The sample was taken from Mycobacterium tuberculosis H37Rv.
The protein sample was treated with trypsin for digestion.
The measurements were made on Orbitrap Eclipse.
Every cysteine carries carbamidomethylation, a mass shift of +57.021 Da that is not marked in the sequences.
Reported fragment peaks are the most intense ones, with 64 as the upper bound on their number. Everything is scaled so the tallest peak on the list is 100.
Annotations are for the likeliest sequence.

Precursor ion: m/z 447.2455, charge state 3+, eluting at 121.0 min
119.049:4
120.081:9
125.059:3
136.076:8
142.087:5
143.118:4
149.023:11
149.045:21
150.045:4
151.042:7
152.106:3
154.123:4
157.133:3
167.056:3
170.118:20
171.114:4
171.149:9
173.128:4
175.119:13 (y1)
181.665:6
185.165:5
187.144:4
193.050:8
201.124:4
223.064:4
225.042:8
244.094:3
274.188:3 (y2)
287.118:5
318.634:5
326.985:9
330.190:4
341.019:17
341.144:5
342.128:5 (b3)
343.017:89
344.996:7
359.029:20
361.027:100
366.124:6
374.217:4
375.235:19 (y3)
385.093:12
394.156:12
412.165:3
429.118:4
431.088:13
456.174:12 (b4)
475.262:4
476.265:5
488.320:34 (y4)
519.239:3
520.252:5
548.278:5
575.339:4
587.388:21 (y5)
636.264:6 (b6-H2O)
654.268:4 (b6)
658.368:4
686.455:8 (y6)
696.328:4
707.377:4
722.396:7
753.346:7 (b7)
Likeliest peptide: DPENPTVVLTVR
Reliability: 0.99
Monoisotopic mass: 1338.7143 Da; Precursor error: +0.3 ppm; Explained intensity: 20%; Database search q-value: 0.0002; Species: Mycobacterium tuberculosis; Measured neutral mass: 1338.715 Da; Residues the ladder does not order: D1-E3, P5-T6